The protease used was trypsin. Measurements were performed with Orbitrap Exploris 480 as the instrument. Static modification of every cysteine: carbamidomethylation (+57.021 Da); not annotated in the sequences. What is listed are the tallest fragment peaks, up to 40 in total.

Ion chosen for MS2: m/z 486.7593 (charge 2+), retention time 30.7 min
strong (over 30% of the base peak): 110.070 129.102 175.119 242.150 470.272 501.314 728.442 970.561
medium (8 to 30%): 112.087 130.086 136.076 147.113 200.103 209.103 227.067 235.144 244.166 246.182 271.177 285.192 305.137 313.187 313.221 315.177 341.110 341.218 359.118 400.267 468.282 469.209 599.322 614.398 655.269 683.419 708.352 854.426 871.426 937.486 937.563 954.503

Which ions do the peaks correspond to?
y(4)+ 501.314
y(1)-H2O+ 129.102
y(6)+ 728.442
y(5)+ 614.398
y(1)+ 147.113
y(2)+ 244.166
b(3)-H2O+ 341.110
y(3)+ 400.267
b(2)-H2O+ 227.067
imm. R-NH3 112.087
y(1)-NH3+ 130.086
b(3)+ 359.118

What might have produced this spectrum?
EDNITRPK - very strong